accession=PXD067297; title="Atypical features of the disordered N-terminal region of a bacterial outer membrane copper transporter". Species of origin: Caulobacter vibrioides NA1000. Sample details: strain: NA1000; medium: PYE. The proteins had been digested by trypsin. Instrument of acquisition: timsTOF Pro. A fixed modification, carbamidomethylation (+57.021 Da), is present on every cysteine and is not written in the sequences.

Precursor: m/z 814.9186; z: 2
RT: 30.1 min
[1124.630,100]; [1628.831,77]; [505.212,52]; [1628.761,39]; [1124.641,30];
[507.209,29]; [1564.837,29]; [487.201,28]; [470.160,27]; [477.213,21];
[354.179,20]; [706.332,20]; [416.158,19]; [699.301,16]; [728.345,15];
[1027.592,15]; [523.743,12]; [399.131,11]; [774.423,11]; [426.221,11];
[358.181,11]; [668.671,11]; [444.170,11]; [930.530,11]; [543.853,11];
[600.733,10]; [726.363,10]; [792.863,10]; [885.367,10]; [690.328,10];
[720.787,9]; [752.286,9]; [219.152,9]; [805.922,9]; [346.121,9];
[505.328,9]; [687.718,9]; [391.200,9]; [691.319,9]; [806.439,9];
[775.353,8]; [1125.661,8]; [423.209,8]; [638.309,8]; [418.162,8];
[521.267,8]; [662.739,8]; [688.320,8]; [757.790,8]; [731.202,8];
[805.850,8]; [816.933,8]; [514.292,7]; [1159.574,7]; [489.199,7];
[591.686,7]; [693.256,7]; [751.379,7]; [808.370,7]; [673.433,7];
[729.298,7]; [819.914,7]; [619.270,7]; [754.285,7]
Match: GAAASM(ox)PPADAGILATAK
Match confidence: 0.90
Theoretical neutral mass: 1627.8240 Da
Precursor error: -0.8 ppm
Bonds covered: 5 of 17
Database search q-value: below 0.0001
Species: Caulobacter vibrioides
Stretches of unproven order: G1-M6, A9-D10, G12-K18
Ions assigned: 477.213 = a(6), 487.201 = b(6)-H2O, 505.212 = b(6), 514.292 = y(11)++, 673.433 = y(7), 699.301 = b(8), 805.922 = p-H2O++, 885.367 = b(10), 930.530 = y(10), 1027.592 = y(11), 1124.630 = y(12), 1628.831 = p